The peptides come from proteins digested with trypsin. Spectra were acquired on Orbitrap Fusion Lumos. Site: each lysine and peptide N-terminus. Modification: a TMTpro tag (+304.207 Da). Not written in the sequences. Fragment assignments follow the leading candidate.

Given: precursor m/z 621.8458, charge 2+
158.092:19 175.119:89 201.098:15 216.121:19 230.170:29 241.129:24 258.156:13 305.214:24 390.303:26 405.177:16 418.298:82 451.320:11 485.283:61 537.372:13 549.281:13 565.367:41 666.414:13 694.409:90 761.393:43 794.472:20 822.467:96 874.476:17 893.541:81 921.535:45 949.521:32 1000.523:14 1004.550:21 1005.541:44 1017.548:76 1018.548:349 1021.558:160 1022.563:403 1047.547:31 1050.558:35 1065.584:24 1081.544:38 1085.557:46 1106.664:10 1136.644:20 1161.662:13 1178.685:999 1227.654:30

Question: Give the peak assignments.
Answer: y1-NH3 158.092, y1 175.119, y2-CH4SO 258.156, intact tag 305.214, a1 390.303, b1 418.298, y4-CH4SO 485.283, a2 537.372, y4 549.281, b2 565.367, a3 666.414, b3 694.409, y6-CH4SO 761.393, a4 794.472, b4 822.467, a5 893.541, b5 921.535, b6-H2O 1050.558

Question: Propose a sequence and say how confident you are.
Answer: LFEQVM(+15.99)R
Certainty: secure

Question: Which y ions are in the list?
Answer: y1 and y4.

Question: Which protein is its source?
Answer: Myeloperoxidase (Mpo, P11247), residues 546 to 552.

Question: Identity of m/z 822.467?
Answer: The ion b4 accounts for m/z 822.467: the first 4 residues (LFEQ), charge 1+.

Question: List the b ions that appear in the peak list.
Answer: b1, b2, b3, b4 and b5.